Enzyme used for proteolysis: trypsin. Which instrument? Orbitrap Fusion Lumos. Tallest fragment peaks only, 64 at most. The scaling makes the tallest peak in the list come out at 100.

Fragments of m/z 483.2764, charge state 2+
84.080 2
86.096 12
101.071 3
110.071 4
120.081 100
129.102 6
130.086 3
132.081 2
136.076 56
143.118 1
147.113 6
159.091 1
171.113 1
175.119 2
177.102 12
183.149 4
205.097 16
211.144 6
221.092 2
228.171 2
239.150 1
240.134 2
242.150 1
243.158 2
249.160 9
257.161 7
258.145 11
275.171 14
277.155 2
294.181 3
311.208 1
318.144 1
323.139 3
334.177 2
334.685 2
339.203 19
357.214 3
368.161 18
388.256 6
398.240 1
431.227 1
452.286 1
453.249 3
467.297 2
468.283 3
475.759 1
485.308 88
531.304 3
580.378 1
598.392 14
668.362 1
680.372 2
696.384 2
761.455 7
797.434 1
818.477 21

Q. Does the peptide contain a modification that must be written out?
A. No.

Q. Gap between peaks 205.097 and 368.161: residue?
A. The observed gap, 163.064, agrees with the residue mass of tyrosine (Y), 163.063.

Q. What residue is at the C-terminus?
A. That is lysine (K).

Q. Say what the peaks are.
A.
* 84.08 = immonium K-NH3
* 86.10 = immonium L/I
* 101.07 = immonium Q
* 120.08 = immonium F
* 129.10 = y1-H2O
* 130.09 = y1-NH3
* 136.08 = immonium Y
* 147.11 = y1
* 177.10 = a2
* 183.15 = internal-IP-CO
* 205.10 = b2
* 211.14 = internal-IP
* 221.09 = internal-GY
* 242.15 = internal-LQ
* 243.16 = y4^2
* 249.16 = internal-YI-CO
* 257.16 = y2-H2O
* 258.15 = y2-NH3
* 275.17 = y2
* 277.16 = internal-YI
* 334.18 = internal-GYI
* 339.20 = internal-PLQ
* 368.16 = b3
* 388.26 = y3
* 431.23 = internal-GYIP
* 452.29 = internal-IPLQ
* 467.30 = y4-H2O
* 468.28 = y4-NH3
* 485.31 = y4
* 598.39 = y5
* 761.46 = y6
* 818.48 = y7

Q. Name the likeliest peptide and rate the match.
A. FGYIPLQK (confident)

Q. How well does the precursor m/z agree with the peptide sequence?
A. The calculated m/z is 483.2764, so the error is 0.0 ppm.

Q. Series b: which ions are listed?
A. b2 and b3.

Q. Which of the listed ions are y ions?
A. y1, y2, y3, y4, y5, y6 and y7.

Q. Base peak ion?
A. You are looking at immonium F at m/z 120.081, which corresponds to the immonium ion of phenylalanine.